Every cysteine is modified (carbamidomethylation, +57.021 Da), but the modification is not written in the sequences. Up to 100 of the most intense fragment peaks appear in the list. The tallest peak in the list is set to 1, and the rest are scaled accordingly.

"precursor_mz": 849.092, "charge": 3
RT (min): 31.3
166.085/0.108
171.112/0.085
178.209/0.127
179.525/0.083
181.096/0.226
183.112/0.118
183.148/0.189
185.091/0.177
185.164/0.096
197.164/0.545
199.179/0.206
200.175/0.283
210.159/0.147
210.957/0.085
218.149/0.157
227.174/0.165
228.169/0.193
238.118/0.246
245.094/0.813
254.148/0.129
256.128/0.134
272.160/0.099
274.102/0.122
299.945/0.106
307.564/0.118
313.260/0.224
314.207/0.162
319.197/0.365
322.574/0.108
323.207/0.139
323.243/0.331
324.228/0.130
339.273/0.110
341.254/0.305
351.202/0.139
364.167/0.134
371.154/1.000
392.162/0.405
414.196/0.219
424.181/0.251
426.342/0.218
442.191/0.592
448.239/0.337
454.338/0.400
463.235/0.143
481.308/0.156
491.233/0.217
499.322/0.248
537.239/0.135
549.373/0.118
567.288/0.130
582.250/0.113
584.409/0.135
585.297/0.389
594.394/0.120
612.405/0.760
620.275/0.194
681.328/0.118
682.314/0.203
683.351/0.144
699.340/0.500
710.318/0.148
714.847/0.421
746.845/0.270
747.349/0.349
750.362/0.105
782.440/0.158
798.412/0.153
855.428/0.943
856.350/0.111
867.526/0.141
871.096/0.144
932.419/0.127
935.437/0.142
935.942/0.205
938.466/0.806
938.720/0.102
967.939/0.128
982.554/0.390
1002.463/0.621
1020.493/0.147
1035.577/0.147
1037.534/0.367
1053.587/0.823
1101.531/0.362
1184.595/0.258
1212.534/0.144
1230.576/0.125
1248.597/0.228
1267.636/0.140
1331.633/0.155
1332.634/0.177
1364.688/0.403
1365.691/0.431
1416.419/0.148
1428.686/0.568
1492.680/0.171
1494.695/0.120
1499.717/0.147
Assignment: KVIISAPSADAPM[+15.9949]FVM[+15.9949]GVNHETAK (0.99)
PTMs: oxidation on M13 and oxidation on M16
Chemical formula: C111H181N29O35S2
Intensity explained: 65%
Source protein: Glyceraldehyde-3-phosphate dehydrogenase (Fjoh_4590, A5FB24)
Protein positions: 117-140
Neutral mass: 2544.254 Da
Order not fixed by the main ion series: K1-V2, S5-A6, P7-A9, P12-M13, A23-K24
Labelled peaks:
- 218.15: y2
- 319.20: y3
- 448.24: y4
- 585.30: y5
- 699.34: y6
- 798.41: y7
- 855.43: y8
- 1002.46: y9
- 1101.53: y10
- 1248.60: y11
- 1492.68: y13
- 746.85: y13(2+)
- 228.17: b2
- 341.25: b3
- 454.34: b4
- 612.41: b6
- 867.53: b9
- 982.55: b10
- 1053.59: b11
- 567.29: y5-H2O
- 681.33: y6-H2O
- 682.31: y6-NH3
- 938.47: y9-CH4SO
- 1037.53: y10-CH4SO
- 1184.60: y11-CH4SO
- 1331.63: y12-CH4SO
- 1428.69: y13-CH4SO
- 714.85: y13-CH4SO(2+)
- 1499.72: y14-CH4SO
- 210.16: b2-H2O
- 323.24: b3-H2O
- 324.23: b3-NH3
- 594.39: b6-H2O
- 1035.58: b11-H2O
- 200.18: a2
- 313.26: a3
- 426.34: a4
- 584.41: a6
- 238.12: internal SAP-H2O
- 254.15: internal ISA-H2O
- 256.13: internal SAP
- 272.16: internal ISA
- 274.10: internal SAD
- 314.21: internal IIS
- 371.15: internal PSAD
- 392.16: internal PM[+15.9949]F
- 442.19: internal PSADA
- 491.23: internal PM[+15.9949]FV
- 747.35: y13(2+) M+1
- 1332.63: y12-CH4SO M+1

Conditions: The sample originates from Flavobacterium johnsoniae UW101. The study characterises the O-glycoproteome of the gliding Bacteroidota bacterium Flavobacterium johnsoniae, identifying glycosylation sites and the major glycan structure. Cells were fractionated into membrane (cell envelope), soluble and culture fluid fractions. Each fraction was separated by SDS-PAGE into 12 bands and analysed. Proteins were subjected to digestion with trypsin. Measured on Orbitrap Fusion Lumos.